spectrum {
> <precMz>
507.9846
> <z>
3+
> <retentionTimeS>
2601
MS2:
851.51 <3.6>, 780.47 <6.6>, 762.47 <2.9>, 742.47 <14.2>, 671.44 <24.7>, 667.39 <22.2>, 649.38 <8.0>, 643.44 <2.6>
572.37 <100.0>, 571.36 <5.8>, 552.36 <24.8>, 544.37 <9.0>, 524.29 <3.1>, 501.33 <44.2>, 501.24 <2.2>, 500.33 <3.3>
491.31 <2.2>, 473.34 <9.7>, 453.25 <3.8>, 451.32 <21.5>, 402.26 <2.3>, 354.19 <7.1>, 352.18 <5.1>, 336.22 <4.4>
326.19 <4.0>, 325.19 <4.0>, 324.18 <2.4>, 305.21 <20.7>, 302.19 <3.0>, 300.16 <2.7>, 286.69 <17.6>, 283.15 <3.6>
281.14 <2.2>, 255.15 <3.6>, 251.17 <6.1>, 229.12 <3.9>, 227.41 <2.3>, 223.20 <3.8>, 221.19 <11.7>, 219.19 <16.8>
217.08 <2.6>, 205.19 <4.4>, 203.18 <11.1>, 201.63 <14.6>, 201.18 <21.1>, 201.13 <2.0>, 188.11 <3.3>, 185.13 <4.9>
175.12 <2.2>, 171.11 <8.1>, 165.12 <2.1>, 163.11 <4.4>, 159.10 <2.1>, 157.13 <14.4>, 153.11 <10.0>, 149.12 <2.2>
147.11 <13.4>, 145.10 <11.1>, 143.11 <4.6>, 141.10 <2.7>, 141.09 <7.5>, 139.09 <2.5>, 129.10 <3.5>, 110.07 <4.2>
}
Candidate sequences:
#1 [iTRAQ8plex]-PVAVALDTK[iTRAQ8plex] (prob. 0.99)
Elemental formula: C55[13C]14H120N16[15N]2O19 | Theoretical neutral mass: 1520.9388 Da | Precursor mass error: -4.5 ppm | Share of listed intensity explained: 55% | Protein: Pyruvate kinase (PKM, A0A452ET82) | Organism: Capra hircus | Residues the ladder does not order: none
Assigned peaks: 217.08 (DT internal); 229.12 (LD internal); 300.16 (ALD internal); 305.21 (intact tag); 325.19 (y3-H2O^2); 402.26 (b1); 451.32 (y1); 473.34 (a2); 501.33 (b2); 544.37 (a3); 552.36 (y2); 572.37 (b3); 643.44 (a4); 649.38 (y3-H2O); 667.39 (y3); 671.44 (b4); 742.47 (b5); 762.47 (y4-H2O); 780.47 (y4); 851.51 (y5)

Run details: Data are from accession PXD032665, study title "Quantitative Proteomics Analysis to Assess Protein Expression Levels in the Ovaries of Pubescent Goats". Sample source (organism): Capra hircus. Sample conditions: strain: Anhui white goat; material: ovary; itraq mix: prepubertal and pubertal ovaries. Protein cleavage by trypsin. Note that the instrument was Q Exactive HF.